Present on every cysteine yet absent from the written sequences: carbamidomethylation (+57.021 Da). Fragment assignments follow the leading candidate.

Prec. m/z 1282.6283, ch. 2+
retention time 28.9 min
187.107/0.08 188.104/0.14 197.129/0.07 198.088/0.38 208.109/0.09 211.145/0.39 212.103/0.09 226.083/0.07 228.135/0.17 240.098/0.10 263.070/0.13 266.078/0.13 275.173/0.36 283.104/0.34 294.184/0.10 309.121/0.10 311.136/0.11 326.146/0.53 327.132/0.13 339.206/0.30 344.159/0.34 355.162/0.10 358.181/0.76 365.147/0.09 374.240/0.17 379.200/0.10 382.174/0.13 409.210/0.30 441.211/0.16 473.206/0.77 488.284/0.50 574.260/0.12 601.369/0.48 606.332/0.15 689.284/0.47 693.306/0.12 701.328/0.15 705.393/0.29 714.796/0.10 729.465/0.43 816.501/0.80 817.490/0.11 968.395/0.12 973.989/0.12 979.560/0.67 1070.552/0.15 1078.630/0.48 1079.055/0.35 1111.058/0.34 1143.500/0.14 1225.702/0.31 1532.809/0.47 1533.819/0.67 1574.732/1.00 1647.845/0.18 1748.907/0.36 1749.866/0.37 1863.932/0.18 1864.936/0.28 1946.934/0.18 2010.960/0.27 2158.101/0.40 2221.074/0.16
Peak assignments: 816.50 = y7; 358.18 = int(PIM(+15.99)); 1533.82 = y13 M+1; 979.56 = y8; 326.15 = b3-H2O; 488.28 = y4; 601.37 = y5; 1078.63 = y9; 1532.81 = y13; 729.47 = y6; 198.09 = b2-H2O; 1748.91 = y15; 275.17 = y2; 344.16 = b3; 1225.70 = y10; 339.21 = int(QPI); 1647.85 = y14; 374.24 = y3; 441.21 = b4; 701.33 = b6; 188.10 = a2; 327.13 = b3-NH3; 379.20 = int(YSK)
Top hit: NTQPIM(+15.99)NTN(+0.98)GSYFVYSKLNVQK isolated at M+1
Assignment confidence: 0.90
Modified residues: oxidation on M6 and deamidation on N9
Share of listed intensity explained: 50%
Precursor neutral mass: 2563.242 Da (M+1 peak)

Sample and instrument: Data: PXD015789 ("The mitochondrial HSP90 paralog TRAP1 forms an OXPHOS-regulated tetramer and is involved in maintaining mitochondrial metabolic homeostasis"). Sample: Homo sapiens. The sample: strain: HEK293T; material: mitochondrial lysate pull-down; treatment: control IP. Protease: trypsin. MS/MS on Q Exactive, fragmentation by HCD.